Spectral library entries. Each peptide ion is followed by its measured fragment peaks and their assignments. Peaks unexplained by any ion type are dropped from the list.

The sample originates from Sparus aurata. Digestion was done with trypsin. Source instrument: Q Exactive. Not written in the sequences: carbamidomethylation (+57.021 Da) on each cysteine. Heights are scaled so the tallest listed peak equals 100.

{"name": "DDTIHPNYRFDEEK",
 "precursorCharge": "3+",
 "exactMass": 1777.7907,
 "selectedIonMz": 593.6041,
 "mz_values": [129.102, 130.086, 136.075, 147.112, 203.065, 231.060, 235.117, 251.149, 258.143, 276.154, 304.113, 314.096, 332.107, 352.196, 387.185, 427.180, 554.254, 582.249, 599.277, 658.800, 667.806, 687.803, 724.351, 752.319, 752.826, 774.870, 793.358, 816.846, 1100.492, 1197.546],
 "intensity_values": [100.0, 37.6, 25.5, 45.7, 19.0, 38.4, 12.8, 17.6, 27.0, 18.9, 8.7, 26.9, 42.4, 13.2, 8.9, 7.2, 8.9, 12.5, 93.5, 25.8, 51.4, 6.6, 6.2, 6.0, 8.6, 7.2, 22.3, 6.8, 9.8, 46.9],
 "assignment": ["y_1-H2O", "y_1-NH3", "imm. Y", "y_1", "a_2", "b_2", "HP internal", "IH internal", "y_2-H2O", "y_2", "a_3", "b_3-H2O", "b_3", "TIH internal", "y_3-H2O", "b_4-H2O", "a_5", "b_5", "y_9(2+)", "y_10-H2O(2+)", "y_10(2+)", "b_11(2+)", "y_11(2+)", "b_12(2+)", "b_12(2+)+i", "y_12(2+)", "PNYRFD internal", "b_13(2+)", "y_8", "y_9"]}
Posterior probability: 0.99

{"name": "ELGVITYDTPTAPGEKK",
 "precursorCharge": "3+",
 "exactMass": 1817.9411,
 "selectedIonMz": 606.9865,
 "mz_values": [129.102, 130.086, 136.075, 147.112, 215.138, 225.122, 226.117, 243.133, 275.207, 284.123, 380.143, 381.211, 412.217, 414.235, 558.322, 629.358, 654.325, 827.459, 1043.531, 1206.593],
 "intensity_values": [100.0, 25.0, 46.1, 31.2, 80.2, 24.3, 27.1, 16.1, 9.6, 9.7, 12.2, 13.5, 11.7, 8.8, 47.8, 9.4, 14.3, 48.3, 20.2, 8.9],
 "assignment": ["y_1-H2O", "y_1-NH3", "imm. Y", "y_1", "a_2", "b_2-H2O", "APG internal", "b_2", "y_2", "PGE internal", "TYD internal", "b_4-H2O", "PGEK internal", "y_8(2+)", "y_5", "y_6", "y_12(2+)", "y_8", "y_10", "y_11"]}
Posterior probability: 0.99